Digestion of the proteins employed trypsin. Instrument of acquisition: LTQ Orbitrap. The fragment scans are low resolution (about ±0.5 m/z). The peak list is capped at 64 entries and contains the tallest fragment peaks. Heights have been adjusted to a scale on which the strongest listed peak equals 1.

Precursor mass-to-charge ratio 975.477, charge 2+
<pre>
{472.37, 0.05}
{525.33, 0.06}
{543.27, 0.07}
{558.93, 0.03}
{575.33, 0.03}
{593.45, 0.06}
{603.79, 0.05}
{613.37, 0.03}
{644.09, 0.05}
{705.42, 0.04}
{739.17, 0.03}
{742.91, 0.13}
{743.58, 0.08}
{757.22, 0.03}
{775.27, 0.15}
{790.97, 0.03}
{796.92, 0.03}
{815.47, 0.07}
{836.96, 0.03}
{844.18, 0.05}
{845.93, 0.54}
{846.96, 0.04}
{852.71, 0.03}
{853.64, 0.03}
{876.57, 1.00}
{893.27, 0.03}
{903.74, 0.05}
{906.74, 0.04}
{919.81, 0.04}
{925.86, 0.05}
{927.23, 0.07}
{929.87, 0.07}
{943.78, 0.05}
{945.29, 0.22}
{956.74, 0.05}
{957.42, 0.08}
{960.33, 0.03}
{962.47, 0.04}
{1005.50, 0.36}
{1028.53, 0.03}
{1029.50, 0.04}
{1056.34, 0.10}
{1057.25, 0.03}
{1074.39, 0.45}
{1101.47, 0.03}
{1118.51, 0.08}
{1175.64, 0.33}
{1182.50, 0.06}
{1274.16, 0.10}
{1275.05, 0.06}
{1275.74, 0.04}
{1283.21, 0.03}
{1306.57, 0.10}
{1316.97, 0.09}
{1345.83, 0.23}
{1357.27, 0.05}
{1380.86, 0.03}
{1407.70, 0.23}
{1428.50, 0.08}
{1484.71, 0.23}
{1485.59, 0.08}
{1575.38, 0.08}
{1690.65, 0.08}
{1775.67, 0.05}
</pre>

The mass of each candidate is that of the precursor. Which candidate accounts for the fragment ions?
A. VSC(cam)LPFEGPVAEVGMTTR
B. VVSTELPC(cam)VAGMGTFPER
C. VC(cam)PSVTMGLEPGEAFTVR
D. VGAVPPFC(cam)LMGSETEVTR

The answer is VC(cam)PSVTMGLEPGEAFTVR, option C.

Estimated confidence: 99%
Peak identities: 593.45 (y5+), 876.57 (y8+), 1005.50 (y9+), 1118.51 (y10+), 1175.64 (y11+), 1306.57 (y12+), 1407.70 (y13+), 1690.65 (y16+), 845.93 (y16++), 925.86 (y17++), 543.27 (b5+), 644.09 (b6+), 775.27 (b7+), 945.29 (b9+), 1074.39 (b10+), 1428.50 (b14+), 1575.38 (b15+), 1775.67 (b17+), 575.33 (y5-H2O+), 705.42 (y6-NH3+), 1101.47 (y10-NH3+), 525.33 (b5-H2O+), 757.22 (b7-H2O+), 927.23 (b9-H2O+), 1056.34 (b10-H2O+), 1057.25 (b10-H2O+ isotope)